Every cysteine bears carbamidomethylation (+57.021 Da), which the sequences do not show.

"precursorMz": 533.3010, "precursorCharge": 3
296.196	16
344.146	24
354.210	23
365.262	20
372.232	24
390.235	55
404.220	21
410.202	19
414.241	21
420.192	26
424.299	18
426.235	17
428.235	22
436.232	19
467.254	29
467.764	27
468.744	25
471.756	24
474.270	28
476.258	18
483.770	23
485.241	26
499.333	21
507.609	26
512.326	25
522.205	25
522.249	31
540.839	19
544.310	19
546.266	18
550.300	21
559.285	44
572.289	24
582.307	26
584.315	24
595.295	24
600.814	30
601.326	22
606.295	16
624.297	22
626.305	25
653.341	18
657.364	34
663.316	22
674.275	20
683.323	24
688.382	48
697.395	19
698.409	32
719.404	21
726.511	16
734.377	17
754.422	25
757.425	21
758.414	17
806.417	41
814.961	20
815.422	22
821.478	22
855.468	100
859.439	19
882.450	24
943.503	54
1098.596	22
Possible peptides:
- SVVITGVSTGIGHAATK, strong
Modified residues: none | Chemical formula: C69H120N20O23 | Monoisotopic mass: 1596.8835 Da | Mass error: -1.5 ppm | Explained intensity: 18% | Bond coverage: 7 of 16 | Protein match: 11-cis retinol dehydrogenase (CCNA_02954, A0A0H3CB30) | Species: Caulobacter vibrioides | Observed mass: 1596.881 Da | Residues whose order the peaks leave open: S1-T5, G6-V7, G12-H13, A14-K17
Fragment annotation: 390.235 y4; 428.235 y9^2; 471.756 y10^2; 584.315 y6; 697.395 y7; 754.422 y8; 855.468 y9; 1098.596 y12

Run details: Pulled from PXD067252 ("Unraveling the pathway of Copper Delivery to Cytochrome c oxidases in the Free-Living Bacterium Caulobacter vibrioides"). The sample under study is from Caulobacter vibrioides NA1000. The sample: strain: NA1000; material: whole cells. Proteins were subjected to digestion with trypsin. Data were collected on timsTOF Pro.